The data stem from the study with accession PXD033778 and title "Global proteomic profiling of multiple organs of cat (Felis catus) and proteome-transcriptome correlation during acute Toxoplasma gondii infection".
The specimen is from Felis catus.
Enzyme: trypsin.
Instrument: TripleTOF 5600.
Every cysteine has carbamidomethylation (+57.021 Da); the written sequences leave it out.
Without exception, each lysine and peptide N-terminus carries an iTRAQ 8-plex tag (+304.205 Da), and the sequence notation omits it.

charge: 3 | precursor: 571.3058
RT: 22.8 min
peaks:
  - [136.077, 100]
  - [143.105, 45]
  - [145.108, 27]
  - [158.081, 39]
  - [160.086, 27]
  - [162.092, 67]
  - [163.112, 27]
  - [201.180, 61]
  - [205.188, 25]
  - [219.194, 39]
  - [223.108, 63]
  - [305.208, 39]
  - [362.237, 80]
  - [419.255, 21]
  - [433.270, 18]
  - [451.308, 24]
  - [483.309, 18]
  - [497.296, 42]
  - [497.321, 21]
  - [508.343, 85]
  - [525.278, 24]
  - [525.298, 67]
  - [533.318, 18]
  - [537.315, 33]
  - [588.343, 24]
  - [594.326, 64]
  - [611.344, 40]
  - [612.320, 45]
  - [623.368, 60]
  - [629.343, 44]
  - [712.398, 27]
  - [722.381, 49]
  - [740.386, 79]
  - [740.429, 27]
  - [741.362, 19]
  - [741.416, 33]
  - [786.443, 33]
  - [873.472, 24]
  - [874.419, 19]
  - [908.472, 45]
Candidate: GYSQVSYDGK (0.99)
Calculated monoisotopic mass: 1710.9038 Da; Mass error: -4.8 ppm; Explained intensity: 49%; Backbone bonds with an ion: 8 of 9; Stretches of unproven order: G9-K10
Matched peaks:
m/z 508.34: y2 +GK
m/z 623.37: y3 +D
m/z 786.44: y4 +Y
m/z 873.47: y5 +S
m/z 362.24: b1 +G
m/z 525.30: b2 +Y
m/z 612.32: b3 +S
m/z 740.39: b4 +Q
m/z 594.33: b3-H2O
m/z 722.38: b4-H2O
m/z 908.47: b6-H2O
m/z 497.30: a2
m/z 712.40: a4
m/z 136.08: imm Y